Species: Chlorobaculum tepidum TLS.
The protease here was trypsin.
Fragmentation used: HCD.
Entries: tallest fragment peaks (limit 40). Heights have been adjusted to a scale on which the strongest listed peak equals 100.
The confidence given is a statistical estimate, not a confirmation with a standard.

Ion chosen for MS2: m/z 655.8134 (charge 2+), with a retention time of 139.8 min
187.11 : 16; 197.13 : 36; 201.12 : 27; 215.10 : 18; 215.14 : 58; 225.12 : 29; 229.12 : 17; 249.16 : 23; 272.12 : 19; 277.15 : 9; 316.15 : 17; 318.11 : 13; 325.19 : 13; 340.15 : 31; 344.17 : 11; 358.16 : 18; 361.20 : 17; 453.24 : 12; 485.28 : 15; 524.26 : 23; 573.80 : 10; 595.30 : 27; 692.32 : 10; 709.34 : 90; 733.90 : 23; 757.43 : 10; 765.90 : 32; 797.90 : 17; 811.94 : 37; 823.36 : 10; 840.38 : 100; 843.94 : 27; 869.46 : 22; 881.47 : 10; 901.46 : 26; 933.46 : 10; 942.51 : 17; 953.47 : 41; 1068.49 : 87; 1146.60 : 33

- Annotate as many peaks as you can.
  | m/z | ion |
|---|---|
| 361.20 | y2 |
| 524.26 | y3 |
| 595.30 | y4 |
| 709.34 | y5 |
| 840.38 | y6 |
| 953.47 | y7 |
| 1068.49 | y8 |
| 358.16 | b3 |
| 344.17 | y2-NH3 |
| 692.32 | y5-NH3 |
| 823.36 | y6-NH3 |
| 225.12 | b2-H2O |
| 340.15 | b3-H2O |
| 453.24 | b4-H2O |
| 215.14 | a2 |
| 201.12 | int LD-CO |
| 229.12 | int LD |

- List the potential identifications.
  ELDLMNAYWR (near certain, 99%)

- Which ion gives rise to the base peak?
  The peak at m/z 840.38 belongs to y6, i.e. the last 6 residues (MNAYWR), charge 1+.

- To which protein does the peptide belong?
  Probable phosphoketolase (CT1524, Q8KCA0), residues 12 to 21.